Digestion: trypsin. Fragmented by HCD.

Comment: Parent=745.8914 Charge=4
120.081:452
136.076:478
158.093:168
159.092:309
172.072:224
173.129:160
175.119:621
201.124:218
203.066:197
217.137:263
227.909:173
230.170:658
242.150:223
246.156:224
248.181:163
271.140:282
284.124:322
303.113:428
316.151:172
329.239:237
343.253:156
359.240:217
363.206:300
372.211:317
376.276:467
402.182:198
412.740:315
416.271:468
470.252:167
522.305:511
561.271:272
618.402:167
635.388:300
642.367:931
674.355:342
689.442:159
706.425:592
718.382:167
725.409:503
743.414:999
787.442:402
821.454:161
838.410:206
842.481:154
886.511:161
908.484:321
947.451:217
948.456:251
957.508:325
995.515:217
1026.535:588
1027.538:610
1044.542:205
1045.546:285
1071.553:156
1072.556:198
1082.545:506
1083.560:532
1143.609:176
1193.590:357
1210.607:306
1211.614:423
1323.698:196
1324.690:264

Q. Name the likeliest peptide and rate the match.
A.
1. [TMT6plex]-VSPETVDSVIMGNVLQSSSDAIYLAR 0.99

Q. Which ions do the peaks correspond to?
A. imm Y 136.076, y1-17 158.093, int. GN 172.072, int. TV-28 173.129, y1 175.119, int. TV 201.124, int. DS 203.066, intact tag 230.170, int. LQ 242.150, y2 246.156, int. GNV 271.140, int. MGN 303.113, int. TVD 316.151, b1 329.239, y3 359.240, int. MGNV 402.182, b2 416.271, y4 522.305, y5 635.388, b4 642.367, y6 706.425, b5-18 725.409, b5 743.414, y7 821.454, b6 842.481, y8 908.484, b7 957.508, y9 995.515, b8-18 1026.535, b8-18 isotope 1027.538, b8 1044.542, y10 1082.545, b9 1143.609, y11-17 1193.590, y11 1210.607, y11 isotope 1211.614, y12 1323.698, y12 isotope 1324.690

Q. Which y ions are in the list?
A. y1, y2, y3, y4, y5, y6, y7, y8, y9, y10, y11 and y12.

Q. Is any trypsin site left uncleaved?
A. None were missed.